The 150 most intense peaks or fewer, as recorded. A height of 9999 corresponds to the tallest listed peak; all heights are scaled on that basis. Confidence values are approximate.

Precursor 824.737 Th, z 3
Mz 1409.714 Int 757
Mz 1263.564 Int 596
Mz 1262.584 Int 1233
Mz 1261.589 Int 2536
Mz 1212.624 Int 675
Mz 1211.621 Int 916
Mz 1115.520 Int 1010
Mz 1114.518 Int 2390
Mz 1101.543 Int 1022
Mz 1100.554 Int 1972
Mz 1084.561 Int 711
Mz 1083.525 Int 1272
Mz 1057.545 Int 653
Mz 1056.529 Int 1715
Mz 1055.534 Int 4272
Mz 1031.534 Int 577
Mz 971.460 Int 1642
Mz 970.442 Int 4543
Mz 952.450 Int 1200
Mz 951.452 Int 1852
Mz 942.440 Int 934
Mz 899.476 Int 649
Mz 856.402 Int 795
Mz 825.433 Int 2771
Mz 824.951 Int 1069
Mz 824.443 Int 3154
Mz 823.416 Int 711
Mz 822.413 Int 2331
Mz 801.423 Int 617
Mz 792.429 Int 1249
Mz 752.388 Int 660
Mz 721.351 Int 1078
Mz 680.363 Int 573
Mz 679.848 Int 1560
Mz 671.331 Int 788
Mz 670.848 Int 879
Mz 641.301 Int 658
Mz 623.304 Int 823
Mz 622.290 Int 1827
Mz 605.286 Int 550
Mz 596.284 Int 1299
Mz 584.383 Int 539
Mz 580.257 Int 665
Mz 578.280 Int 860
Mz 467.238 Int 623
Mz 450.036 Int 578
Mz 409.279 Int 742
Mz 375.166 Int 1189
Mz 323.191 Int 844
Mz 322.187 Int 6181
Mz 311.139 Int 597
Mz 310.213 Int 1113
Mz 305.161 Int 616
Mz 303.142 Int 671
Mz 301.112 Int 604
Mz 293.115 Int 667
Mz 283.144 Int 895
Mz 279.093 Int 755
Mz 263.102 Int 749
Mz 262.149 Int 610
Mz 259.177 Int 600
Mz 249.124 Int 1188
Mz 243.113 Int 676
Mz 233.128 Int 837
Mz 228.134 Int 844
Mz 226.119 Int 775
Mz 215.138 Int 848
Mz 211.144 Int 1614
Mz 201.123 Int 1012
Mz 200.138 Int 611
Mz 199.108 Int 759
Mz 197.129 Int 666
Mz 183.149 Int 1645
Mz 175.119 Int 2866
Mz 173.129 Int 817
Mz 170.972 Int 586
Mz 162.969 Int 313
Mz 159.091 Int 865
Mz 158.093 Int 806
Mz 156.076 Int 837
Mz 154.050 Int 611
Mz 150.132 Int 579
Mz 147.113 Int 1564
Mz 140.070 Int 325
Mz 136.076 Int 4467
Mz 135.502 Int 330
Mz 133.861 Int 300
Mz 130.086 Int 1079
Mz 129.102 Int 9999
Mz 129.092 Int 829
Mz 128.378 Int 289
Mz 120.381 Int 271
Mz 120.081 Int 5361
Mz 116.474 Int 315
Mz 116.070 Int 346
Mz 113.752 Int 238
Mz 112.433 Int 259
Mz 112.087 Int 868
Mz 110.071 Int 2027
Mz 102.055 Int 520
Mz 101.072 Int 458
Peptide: EFYRPYNIKFYETVGQDFR 0.99
Modified residues: none
Calculated monoisotopic mass: 2471.1910 Da
Cleavages seen: 11 of 18
Order not shown by the fragments: E1-R4, P5-Y6, T13-V14, G15-D17
Assigned peaks:
101.072 → Imm-Q
102.055 → a1
112.087 → Imm-R-NH3
120.081 → Imm-F
136.076 → Imm-Y
158.093 → y1-NH3
173.129 → internal TV-CO
175.119 → y1
200.138 → internal NI-CO
201.123 → internal TV
228.134 → internal NI
249.124 → a2
263.102 → internal DF
283.144 → internal FY-CO
293.115 → internal YE
301.112 → internal GQD
305.161 → y2-NH3
311.139 → internal FY
322.187 → y2
323.191 → y2+i
375.166 → internal PYN
467.238 → internal FYR
596.284 → b4
622.290 → y5
670.848 → b10-H2O^2
671.331 → b10-NH3^2
679.848 → b10^2
822.413 → y7
823.416 → y7+i
856.402 → b6
942.440 → a7
951.452 → y8
952.450 → y8+i
970.442 → b7
1055.534 → a8
1056.529 → a8+i
1083.525 → b8
1114.518 → y9
1115.520 → y9+i
1211.621 → b9
1212.624 → b9+i
1261.589 → y10
1262.584 → y10+i

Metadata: Sample details: run type: standard. Fragmentation method: HCD. Origin: chemical peptide synthesis.